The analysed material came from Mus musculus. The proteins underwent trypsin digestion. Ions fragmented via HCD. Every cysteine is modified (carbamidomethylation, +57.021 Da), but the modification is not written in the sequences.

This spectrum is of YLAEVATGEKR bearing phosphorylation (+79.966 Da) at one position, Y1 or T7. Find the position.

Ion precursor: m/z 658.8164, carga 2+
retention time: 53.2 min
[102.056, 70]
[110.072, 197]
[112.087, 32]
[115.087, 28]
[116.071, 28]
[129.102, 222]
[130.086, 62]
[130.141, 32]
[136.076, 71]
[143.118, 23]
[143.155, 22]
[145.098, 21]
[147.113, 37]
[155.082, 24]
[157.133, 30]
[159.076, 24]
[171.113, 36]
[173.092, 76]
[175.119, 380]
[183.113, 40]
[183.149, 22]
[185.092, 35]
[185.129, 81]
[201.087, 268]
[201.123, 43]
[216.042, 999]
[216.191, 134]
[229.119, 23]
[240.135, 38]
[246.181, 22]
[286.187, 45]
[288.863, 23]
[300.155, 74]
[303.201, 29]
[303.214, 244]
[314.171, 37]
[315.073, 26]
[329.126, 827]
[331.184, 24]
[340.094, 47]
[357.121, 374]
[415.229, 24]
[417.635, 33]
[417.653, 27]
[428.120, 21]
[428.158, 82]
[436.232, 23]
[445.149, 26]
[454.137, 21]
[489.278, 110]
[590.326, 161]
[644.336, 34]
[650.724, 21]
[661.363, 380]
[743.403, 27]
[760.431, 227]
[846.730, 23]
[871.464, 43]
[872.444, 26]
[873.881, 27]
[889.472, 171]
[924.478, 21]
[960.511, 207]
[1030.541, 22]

Y1 is the site: Y(ph)LAEVATGEKR. Supporting ion data: b2 at 357.121, y6 at 661.363 and y7 at 760.431. Fit: Y1, not T7.

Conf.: 0.95
Peak assignments:
y1	175.12
y2	303.21
y4	489.28
y5	590.33
y6	661.36
y6²⁺	331.18
y7	760.43
y8	889.47
y9	960.51
b2	357.12
b3	428.16
y2-NH3	286.19
y3-NH3	415.23
y6-NH3	644.34
y7-NH3	743.40
y8-H2O	871.46
y8-NH3	872.44
y8-H2O²⁺	436.23
a1	216.04
a2	329.13
internal-VA-CO	143.12
internal-AT-CO	145.10
internal-AT-H2O	155.08
internal-LA-CO	157.13
internal-TG	159.08
internal-VA	171.11
internal-AT	173.09
internal-LA	185.13
internal-AE	201.09
internal-EV-CO	201.12
internal-EV	229.12
internal-AEV	300.16
internal-LAE	314.17
immonium E	102.06
immonium R-NH3	112.09
immonium Y	136.08